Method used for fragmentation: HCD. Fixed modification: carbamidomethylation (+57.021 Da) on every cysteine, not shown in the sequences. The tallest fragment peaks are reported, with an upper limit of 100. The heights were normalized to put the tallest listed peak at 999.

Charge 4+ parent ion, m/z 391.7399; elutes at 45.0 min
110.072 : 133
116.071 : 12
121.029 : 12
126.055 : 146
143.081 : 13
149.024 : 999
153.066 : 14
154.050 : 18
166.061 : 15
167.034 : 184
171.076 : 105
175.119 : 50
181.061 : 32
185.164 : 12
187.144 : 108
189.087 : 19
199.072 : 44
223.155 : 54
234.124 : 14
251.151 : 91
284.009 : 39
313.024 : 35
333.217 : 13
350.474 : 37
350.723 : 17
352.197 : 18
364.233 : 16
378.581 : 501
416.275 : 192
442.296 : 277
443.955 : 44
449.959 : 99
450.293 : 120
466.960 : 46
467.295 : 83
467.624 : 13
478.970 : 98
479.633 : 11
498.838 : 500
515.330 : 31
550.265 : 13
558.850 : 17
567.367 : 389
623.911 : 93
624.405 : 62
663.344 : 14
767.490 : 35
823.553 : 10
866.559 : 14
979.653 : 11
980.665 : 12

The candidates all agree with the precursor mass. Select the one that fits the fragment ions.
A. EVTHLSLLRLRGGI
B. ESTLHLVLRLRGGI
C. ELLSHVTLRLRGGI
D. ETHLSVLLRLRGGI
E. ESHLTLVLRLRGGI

B.

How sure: confident, 99%
Annotation: 110.072 immonium H | 189.087 a2 | 199.072 b2-18 | 223.155 int. LH-28 | 251.151 int. LH | 352.197 int. TLH | 364.233 int. LHL | 378.581 y10^3 | 416.275 y11^3 | 442.296 y8^2 | 449.959 y12^3 | 450.293 y12^3+i | 478.970 y13^3 | 498.838 y9^2 | 515.330 y5 | 550.265 b5-18 | 558.850 y10-17^2 | 567.367 y10^2 | 623.911 y11^2 | 663.344 b6-18 | 767.490 y7-17 | 866.559 y8-17